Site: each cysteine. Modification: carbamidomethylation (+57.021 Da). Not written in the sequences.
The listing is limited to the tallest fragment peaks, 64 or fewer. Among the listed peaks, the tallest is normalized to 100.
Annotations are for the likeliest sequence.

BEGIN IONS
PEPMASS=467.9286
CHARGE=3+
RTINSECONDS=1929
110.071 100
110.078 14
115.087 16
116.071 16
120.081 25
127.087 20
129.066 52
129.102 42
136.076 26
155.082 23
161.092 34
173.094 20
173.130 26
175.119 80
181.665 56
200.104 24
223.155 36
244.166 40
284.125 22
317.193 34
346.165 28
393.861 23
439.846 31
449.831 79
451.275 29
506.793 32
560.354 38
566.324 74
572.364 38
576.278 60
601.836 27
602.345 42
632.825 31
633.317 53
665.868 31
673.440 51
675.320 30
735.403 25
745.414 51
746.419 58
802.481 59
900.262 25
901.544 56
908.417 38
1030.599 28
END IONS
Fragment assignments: 560.354 [y4]; 673.440 [y5 +L]; 802.481 [y6 +E]; 901.544 [y7 +V]; 451.275 [y7++]; 1030.599 [y8 +E]; 566.324 [y9++ +T]; 601.836 [y10++ +A]; 665.868 [y12++ +GA]; 129.066 [b2 +AG]; 200.104 [b3 +A]; 129.102 [y1-H2O]; 506.793 [y8-H2O++]
Ranked matches:
#1 AGAATEVELKERK 99%
Chemical formula: C59H104N18O21
Calculated monoisotopic mass: 1400.7623 Da
Precursor error: +1.2 ppm
Source protein: Chaperonin GroEL 2 (groEL2, P9WPE7)
Protein positions: 379-391
Species: Mycobacterium tuberculosis
Precursor neutral mass: 1400.764 Da
Order not shown by the fragments: K10-K13

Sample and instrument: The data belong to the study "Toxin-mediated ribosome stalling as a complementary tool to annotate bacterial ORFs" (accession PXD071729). The sample was sourced from Mycobacterium tuberculosis H37Rv. Digestion enzyme: trypsin. The instrument used was Orbitrap Eclipse.